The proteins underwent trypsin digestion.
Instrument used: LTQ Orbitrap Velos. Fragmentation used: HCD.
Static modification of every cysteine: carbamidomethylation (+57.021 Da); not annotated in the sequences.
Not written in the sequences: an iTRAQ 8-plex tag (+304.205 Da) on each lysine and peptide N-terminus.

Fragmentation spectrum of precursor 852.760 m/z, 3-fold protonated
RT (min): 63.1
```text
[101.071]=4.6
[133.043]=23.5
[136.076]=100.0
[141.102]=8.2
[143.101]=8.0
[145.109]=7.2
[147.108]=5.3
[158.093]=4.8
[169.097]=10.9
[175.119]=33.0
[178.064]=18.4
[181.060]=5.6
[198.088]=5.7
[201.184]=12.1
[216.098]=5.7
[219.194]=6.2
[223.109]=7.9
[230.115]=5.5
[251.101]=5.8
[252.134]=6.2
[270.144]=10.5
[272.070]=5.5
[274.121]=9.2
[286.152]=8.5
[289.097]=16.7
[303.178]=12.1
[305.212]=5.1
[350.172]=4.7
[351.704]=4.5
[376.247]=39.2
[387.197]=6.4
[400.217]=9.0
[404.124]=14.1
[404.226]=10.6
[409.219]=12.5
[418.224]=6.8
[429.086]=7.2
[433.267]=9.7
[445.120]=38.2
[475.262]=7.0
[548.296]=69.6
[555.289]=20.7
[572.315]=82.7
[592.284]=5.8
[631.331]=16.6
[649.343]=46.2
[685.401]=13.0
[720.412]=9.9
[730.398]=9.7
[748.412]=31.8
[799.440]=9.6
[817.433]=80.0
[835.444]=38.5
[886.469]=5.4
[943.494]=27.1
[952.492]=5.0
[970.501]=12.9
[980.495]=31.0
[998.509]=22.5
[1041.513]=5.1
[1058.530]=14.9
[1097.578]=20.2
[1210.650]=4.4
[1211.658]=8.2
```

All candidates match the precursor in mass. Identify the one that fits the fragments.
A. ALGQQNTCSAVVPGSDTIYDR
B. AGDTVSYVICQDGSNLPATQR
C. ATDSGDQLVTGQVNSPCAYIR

The peptide is AGDTVSYVICQDGSNLPATQR (B). Per candidate, the matched b and y ions number 2 for A, 20 for B and 3 for C.

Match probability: 99%
Peak annotations:
175.119 y1
303.178 y2
404.226 y3
475.262 y4
572.315 y5
685.401 y6
799.440 y7
400.217 y7(2+)
886.469 y8
943.494 y9
1058.530 y10
376.247 b1
433.267 b2
548.296 b3
649.343 b4
748.412 b5
835.444 b6
998.509 b7
1097.578 b8
1210.650 b9
158.093 y1-NH3
286.152 y2-NH3
387.197 y3-NH3
555.289 y5-NH3
631.331 b4-H2O
730.398 b5-H2O
817.433 b6-H2O
980.495 b7-H2O
720.412 a5
970.501 a7
141.102 internal PA-CO
169.097 internal PA
223.109 internal SY-CO
230.115 internal TQ
251.101 internal SY
252.134 internal PAT-H2O
270.144 internal PAT
274.121 internal IC
289.097 internal CQ
350.172 internal VSY
404.124 internal CQD
101.071 Imm-Q
133.043 Imm-C(cam)
136.076 Imm-Y
305.212 cleaved tag